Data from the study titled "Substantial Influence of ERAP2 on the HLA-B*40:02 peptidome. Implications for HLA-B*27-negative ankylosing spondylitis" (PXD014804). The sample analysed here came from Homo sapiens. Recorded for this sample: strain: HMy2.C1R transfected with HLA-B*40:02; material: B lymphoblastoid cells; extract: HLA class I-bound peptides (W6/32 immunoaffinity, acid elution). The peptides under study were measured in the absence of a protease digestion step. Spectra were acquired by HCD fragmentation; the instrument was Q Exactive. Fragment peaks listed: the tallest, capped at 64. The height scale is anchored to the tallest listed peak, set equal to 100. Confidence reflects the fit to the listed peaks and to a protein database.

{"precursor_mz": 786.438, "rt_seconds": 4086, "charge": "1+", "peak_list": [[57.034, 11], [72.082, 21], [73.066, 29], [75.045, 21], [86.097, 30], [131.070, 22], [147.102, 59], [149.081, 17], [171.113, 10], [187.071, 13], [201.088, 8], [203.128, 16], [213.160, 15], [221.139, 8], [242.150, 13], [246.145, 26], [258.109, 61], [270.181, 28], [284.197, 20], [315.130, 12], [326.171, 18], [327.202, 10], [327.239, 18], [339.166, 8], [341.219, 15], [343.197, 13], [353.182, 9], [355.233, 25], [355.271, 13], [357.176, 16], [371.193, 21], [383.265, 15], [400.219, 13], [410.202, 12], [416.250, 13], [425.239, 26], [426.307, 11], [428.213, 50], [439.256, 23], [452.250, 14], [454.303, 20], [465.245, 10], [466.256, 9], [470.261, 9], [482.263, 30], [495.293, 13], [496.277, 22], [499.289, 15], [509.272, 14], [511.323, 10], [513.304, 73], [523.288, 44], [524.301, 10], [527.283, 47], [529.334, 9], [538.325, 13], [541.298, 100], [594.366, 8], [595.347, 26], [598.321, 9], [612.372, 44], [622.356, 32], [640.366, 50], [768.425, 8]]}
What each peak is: 246.15 = y3, 416.25 = y5, 529.33 = y6, 187.07 = b2, 258.11 = b3, 371.19 = b4, 428.21 = b5, 541.30 = b6, 640.37 = b7, 341.22 = y4-H2O, 353.18 = b4-H2O, 410.20 = b5-H2O, 523.29 = b6-H2O, 622.36 = b7-H2O, 343.20 = a4, 400.22 = a5, 513.30 = a6, 612.37 = a7, 768.43 = parent-H2O, 242.15 = internal-ALG, 270.18 = internal-GLV, 284.20 = internal-LGL, 327.20 = internal-GLVG, 355.23 = internal-ALGL, 383.27 = internal-LGLV, 72.08 = V immonium, 86.10 = L/I immonium
Suggested sequence: GEALGLVGA, 0.99
Modifications: none; Elemental formula: C34H59N9O12; Backbone bonds with an ion: 6 of 8; Measured neutral mass: 785.431 Da; Order taken from the database: G1-E2, G8-A9